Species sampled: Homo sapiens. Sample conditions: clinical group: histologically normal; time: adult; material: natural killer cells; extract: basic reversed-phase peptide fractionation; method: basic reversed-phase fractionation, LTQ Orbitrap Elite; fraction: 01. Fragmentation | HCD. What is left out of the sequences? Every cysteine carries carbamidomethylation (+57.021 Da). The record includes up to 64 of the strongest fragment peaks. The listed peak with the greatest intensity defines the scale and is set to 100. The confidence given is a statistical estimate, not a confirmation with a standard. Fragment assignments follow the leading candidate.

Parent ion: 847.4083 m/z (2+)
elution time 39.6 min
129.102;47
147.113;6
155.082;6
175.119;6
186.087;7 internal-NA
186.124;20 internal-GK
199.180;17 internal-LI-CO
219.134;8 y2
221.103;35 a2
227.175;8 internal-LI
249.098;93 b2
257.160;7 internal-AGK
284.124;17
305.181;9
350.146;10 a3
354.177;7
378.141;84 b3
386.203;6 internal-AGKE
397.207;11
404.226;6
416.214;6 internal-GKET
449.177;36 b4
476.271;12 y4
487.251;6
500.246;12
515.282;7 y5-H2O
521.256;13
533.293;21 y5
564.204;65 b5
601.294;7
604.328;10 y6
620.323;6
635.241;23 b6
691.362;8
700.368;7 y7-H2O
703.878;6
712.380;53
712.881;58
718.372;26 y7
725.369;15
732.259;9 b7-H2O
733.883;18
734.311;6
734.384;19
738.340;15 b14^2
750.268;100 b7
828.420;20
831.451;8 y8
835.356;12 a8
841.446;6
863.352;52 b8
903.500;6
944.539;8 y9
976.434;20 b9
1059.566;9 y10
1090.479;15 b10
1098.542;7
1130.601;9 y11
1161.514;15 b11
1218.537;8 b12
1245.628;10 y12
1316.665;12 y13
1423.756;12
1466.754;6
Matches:
#1 (pyro)-QHEADADLINAGKETV [99%]
Formula: C71H112N20O28
Precursor mass error: +3.9 ppm
Species: Homo sapiens